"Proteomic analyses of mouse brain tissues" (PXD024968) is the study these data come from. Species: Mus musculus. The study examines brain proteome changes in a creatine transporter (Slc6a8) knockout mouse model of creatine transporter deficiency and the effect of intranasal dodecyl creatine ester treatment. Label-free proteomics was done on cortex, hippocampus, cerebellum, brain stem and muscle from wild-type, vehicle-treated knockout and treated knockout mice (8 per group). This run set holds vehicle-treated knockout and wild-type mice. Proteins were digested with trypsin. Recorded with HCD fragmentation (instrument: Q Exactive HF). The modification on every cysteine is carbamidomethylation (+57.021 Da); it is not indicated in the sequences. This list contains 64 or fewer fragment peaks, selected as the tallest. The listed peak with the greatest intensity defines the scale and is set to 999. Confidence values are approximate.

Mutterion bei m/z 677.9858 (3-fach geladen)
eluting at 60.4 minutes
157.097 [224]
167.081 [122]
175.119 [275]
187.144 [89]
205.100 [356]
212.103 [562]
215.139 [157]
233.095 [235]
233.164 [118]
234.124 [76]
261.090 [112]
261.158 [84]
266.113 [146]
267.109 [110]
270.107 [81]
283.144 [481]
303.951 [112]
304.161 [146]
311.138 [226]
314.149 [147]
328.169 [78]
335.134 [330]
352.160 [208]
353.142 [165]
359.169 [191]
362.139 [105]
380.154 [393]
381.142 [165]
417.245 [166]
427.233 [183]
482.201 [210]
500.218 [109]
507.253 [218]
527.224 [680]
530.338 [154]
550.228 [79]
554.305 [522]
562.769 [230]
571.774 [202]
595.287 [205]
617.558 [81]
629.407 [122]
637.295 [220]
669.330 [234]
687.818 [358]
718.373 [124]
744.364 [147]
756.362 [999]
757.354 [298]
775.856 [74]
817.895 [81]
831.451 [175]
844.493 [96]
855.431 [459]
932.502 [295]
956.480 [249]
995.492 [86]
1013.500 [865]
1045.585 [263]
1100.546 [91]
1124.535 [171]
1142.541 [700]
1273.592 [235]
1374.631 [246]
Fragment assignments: 175.119 = y1 +R, 304.161 = y2 +E, 417.245 = y3 +I, 554.305 = y4 +H, 669.330 = y5 +D, 756.362 = y6 +S, 855.431 = y7 +V, 956.480 = y8 +T, 1013.500 = y9 +G, 507.253 = y9++, 1142.541 = y10 +E, 571.774 = y10++, 1273.592 = y11 +M, 637.295 = y11++, 1374.631 = y12 +T, 687.818 = y12++, 744.364 = y13++ +I, 817.895 = y14++ +F, 995.492 = y9-H2O, 1124.535 = y10-H2O, 562.769 = y10-H2O++, 266.113 = b3-H2O, 380.154 = b4-H2O, 381.142 = b4-NH3, 527.224 = b5-H2O, 187.144 = int. IT-CO, 205.100 = int. TM-CO, 212.103 = int. PN, 215.139 = int. IT, 233.095 = int. TM, 233.164 = int. FI-CO, 261.090 = int. ME, 261.158 = int. FI, 359.169 = int. PNF, 362.139 = int. TME
Peptide call: EGPNFITMEGTVSDHIER - high
Formula: C86H134N24O31S
Theoretical neutral mass: 2030.9368 Da
Mass error: -0.6 ppm
Protein match: Phosphorylase b kinase regulatory subunit beta (Phkb, Q7TSH2)
Protein positions: 743-760
Species: Mus musculus